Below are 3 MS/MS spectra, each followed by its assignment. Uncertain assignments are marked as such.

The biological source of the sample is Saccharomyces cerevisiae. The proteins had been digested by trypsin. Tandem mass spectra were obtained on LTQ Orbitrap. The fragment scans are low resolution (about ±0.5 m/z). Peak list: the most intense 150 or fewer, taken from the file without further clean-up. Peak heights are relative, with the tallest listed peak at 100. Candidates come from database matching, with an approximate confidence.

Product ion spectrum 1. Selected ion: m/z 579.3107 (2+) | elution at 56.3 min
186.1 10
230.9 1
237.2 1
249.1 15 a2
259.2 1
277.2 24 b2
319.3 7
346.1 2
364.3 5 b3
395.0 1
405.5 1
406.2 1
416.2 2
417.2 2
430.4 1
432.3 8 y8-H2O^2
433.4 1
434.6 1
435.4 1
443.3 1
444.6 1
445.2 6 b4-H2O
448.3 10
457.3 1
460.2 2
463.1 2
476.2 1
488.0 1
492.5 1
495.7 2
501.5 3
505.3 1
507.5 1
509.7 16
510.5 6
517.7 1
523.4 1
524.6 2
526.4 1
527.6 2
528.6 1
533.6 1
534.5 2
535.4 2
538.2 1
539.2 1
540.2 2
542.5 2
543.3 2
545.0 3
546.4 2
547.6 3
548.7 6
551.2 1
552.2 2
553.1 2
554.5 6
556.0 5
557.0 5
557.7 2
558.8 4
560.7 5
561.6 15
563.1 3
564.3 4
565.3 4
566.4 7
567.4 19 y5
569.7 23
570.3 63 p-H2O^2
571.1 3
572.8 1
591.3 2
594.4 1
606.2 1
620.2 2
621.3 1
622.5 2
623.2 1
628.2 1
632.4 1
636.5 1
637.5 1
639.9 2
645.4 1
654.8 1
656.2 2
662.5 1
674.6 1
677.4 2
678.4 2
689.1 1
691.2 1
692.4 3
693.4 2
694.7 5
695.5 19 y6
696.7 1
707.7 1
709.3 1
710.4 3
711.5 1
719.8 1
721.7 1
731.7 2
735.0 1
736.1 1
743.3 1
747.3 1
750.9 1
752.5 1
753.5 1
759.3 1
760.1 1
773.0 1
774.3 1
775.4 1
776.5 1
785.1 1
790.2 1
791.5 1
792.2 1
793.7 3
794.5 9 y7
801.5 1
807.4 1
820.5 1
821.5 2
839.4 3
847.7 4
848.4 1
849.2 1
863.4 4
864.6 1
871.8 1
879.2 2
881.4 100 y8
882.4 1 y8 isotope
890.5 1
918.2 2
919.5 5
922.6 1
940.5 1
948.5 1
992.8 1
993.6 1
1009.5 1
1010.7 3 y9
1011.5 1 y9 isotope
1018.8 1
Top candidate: FESVQLETAK(+6) [high, 99%]

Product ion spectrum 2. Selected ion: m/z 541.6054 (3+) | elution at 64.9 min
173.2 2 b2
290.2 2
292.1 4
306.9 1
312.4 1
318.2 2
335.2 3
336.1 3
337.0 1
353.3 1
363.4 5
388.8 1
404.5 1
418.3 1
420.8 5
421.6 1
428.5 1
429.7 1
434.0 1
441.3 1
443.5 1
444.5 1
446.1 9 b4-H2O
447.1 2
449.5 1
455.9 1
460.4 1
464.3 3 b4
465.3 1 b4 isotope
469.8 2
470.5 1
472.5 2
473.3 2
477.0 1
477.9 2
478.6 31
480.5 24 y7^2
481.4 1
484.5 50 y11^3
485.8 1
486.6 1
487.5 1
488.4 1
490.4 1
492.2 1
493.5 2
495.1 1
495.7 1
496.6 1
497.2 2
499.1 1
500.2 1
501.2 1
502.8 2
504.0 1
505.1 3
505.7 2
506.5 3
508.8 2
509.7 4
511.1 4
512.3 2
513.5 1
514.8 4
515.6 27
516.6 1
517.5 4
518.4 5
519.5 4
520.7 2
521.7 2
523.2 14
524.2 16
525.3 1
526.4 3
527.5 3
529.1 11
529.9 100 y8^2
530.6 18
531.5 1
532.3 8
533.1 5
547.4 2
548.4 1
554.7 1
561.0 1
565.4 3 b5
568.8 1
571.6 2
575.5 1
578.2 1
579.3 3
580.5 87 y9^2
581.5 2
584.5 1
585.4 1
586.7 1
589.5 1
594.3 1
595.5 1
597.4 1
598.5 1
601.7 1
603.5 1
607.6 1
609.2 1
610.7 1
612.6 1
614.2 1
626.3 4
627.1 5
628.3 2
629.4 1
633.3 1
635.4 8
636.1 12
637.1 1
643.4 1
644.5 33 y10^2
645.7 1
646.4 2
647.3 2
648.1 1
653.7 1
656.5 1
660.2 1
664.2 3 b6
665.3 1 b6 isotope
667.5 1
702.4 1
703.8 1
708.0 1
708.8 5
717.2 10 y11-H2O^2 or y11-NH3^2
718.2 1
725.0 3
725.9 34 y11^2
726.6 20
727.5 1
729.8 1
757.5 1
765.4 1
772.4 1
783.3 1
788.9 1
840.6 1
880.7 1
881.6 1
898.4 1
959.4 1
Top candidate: GDYQTVLDIYHHR(+6) [high, 99%]

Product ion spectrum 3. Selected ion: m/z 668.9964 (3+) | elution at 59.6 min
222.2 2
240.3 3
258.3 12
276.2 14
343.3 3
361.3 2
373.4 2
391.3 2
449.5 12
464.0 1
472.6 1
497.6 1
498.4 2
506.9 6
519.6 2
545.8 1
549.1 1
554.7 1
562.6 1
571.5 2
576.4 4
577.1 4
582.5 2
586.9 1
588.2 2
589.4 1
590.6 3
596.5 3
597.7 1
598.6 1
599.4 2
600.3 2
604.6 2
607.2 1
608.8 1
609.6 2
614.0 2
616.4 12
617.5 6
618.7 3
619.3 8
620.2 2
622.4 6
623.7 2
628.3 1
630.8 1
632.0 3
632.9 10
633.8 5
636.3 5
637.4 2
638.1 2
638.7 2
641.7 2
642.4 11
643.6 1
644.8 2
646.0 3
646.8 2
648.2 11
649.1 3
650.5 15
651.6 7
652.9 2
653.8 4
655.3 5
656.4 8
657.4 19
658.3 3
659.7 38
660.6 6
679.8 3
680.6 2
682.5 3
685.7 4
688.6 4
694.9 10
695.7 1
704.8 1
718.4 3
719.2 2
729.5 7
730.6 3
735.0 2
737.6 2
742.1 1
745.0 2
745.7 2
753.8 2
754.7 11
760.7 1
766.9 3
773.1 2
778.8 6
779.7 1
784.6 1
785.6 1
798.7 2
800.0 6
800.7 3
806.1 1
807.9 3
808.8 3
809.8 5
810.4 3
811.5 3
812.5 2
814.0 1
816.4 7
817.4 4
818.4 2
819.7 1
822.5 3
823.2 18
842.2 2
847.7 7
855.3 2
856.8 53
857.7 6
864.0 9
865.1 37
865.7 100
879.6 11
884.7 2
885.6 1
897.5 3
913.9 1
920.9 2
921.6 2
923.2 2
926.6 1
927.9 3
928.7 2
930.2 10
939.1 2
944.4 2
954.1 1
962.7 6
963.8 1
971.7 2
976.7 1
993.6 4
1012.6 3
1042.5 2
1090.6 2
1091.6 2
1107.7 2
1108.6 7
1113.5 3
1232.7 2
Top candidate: unknown